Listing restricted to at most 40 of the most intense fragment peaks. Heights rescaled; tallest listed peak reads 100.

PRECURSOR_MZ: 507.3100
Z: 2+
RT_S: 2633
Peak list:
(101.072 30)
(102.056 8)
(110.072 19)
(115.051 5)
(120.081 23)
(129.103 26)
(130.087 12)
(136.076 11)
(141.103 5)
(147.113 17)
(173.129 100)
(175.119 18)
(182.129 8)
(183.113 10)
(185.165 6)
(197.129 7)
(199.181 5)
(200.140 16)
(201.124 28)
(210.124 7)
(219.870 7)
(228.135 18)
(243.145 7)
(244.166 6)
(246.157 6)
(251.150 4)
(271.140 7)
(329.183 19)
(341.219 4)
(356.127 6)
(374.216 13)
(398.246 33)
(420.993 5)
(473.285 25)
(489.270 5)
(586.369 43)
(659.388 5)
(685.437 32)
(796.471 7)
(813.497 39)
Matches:
#1 TVQVIVQAR (confidence 0.99)
Molecular formula: C44H80N14O13; Intensity explained: 63%; Cleavages seen: 7 of 8; Measured neutral mass: 1012.605 Da
Matched peaks: 101.072 is imm Q | 173.129 is a2 | 175.119 is y1 | 183.113 is b2-H2O | 200.140 is internal-VQ-CO | 201.124 is b2 | 228.135 is internal-VQ | 246.157 is y2 | 329.183 is b3 | 341.219 is internal-QVI | 374.216 is y3 | 473.285 is y4 | 586.369 is y5 | 685.437 is y6 | 796.471 is y7-NH3 | 813.497 is y7

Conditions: Sample source (organism): Homo sapiens. Sample conditions: strain: U2OS; material: cells; treatment: MG132 (proteasome inhibitor); dose: 10 µM; time: 4 h; medium: DMEM with 10% fetal bovine serum; extract: diGly (K-ε-GG) antibody enrichment; fraction: pool P1. The peptides result from digestion with trypsin. The instrument in this experiment was Q Exactive; ions were fragmented by HCD.